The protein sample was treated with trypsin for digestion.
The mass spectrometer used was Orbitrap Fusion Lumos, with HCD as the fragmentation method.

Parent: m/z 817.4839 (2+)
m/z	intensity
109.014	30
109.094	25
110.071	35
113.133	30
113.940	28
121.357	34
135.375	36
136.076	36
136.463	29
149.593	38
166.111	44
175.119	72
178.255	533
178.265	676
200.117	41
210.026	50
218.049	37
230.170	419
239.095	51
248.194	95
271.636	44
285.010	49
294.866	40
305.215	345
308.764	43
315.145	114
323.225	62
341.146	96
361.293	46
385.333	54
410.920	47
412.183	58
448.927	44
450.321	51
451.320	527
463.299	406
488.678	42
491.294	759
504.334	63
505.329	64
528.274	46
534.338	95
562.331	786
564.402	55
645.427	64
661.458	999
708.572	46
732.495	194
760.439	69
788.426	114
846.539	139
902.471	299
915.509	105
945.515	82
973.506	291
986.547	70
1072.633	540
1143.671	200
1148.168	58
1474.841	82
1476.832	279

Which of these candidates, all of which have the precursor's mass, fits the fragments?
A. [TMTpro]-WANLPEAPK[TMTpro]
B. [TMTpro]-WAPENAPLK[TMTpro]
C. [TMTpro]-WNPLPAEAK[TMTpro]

B
For the b and y ions, the match counts are 5 for A, 12 for B and 3 for C.

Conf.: 99%
Marked peaks:
whole tag 305.215
int PEN 341.146
int APEN 412.183
y(1) 451.320
a(1) 463.299
b(1) 491.294
a(2) 534.338
b(2) 562.331
y(2) 564.402
y(3) 661.458
y(4) 732.495
b(4) 788.426
y(5) 846.539
b(5) 902.471
a(6) 945.515
b(6) 973.506
y(7) 1072.633
y(8) 1143.671